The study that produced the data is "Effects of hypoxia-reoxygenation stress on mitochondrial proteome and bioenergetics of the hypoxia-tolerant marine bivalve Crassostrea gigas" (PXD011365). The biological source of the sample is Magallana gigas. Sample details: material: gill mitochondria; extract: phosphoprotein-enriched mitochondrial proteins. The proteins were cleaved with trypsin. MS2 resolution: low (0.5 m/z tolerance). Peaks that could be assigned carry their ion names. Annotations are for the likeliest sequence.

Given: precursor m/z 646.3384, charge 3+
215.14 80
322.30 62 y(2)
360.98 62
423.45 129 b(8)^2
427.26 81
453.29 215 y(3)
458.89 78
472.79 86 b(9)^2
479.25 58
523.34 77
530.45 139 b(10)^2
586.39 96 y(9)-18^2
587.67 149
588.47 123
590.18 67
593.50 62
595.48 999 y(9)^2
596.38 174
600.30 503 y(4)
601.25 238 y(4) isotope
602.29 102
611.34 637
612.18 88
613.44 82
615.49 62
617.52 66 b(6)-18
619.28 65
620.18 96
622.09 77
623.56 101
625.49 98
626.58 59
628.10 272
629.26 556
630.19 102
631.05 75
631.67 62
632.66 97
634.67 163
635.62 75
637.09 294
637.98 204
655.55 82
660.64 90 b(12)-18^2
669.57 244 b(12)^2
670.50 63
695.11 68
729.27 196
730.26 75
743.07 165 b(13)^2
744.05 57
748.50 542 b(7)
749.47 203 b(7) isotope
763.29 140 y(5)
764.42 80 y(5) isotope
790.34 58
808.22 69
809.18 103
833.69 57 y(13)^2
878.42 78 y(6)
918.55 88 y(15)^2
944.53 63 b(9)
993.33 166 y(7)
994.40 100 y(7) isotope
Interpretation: TGLIHLLPVDDYFMFR
ID confidence: almost certain
Mods: none
Calculated monoisotopic mass: 1935.9917 Da
Share of listed intensity explained: 47%
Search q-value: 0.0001
Measured neutral mass: 1935.993 Da
Residues whose order the peaks leave open: G2-L3, I4-L7, F15-R16